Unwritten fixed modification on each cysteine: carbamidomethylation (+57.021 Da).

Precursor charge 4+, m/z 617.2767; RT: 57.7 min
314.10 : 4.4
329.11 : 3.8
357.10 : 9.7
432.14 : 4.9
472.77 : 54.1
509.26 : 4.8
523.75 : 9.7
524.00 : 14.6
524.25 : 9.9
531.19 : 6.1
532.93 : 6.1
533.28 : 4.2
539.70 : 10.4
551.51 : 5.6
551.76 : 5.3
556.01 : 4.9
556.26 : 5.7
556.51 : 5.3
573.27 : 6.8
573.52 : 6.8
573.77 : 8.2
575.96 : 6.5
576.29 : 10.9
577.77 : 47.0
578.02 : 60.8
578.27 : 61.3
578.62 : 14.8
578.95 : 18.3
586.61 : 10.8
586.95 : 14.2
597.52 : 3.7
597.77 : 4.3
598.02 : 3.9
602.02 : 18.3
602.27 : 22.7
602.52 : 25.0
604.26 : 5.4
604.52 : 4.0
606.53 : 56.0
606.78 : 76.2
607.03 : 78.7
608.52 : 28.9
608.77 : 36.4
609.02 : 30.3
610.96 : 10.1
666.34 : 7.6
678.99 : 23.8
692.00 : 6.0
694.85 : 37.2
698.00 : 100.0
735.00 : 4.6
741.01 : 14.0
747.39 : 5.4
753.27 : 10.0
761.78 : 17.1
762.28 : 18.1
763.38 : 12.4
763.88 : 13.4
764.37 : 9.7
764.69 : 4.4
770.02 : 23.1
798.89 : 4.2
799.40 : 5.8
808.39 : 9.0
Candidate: not identified
Observed mass: 2465.078 Da

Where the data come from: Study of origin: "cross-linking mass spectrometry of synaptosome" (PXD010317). The biological material was derived from Mus musculus. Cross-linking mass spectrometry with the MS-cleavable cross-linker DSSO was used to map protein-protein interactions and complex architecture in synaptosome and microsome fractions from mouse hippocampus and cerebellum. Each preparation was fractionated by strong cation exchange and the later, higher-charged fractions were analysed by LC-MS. Sample conditions: run type: fraction series; strain: C57BL/6; material: cerebellum; extract: synaptosome fraction; treatment: DSSO cross-linking; fraction: SCX fraction 18. Enzymatic digestion was performed using trypsin. Spectra from LTQ Orbitrap Elite, fragmentation method CID.